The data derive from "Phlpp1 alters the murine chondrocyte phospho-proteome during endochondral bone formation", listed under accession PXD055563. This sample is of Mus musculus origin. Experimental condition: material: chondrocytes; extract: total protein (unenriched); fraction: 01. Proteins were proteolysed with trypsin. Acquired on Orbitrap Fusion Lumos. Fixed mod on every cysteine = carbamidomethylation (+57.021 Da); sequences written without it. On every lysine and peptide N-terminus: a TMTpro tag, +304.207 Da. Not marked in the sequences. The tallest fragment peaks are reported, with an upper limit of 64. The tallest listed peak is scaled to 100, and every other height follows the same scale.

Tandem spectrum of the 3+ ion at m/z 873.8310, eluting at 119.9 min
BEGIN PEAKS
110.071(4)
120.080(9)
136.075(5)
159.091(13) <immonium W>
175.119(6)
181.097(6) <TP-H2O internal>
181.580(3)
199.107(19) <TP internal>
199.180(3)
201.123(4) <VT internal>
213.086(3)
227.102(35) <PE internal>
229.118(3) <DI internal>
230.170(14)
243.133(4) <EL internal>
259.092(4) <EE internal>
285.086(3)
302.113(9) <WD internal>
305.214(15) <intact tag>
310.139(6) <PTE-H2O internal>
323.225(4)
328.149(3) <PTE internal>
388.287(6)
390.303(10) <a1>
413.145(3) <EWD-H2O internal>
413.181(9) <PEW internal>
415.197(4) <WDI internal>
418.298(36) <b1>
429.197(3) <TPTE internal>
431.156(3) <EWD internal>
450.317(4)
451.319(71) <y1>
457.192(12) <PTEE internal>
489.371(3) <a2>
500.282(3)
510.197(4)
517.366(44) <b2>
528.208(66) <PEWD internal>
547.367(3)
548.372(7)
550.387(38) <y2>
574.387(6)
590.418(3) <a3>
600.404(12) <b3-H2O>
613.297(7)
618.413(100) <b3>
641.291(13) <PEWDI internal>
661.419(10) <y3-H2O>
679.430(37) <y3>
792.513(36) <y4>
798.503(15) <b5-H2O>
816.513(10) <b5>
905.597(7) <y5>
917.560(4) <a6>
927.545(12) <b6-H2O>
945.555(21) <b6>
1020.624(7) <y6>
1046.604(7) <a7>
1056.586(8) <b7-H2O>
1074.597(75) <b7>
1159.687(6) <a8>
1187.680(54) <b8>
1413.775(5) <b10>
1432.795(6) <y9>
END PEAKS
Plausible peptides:
1) LVTPTEELPEWDIIEVK (very high)
Calculated mass: 2618.4704 Da
Bonds covered: 14 of 16
Organism: Mus musculus
Neutral mass: 2618.471 Da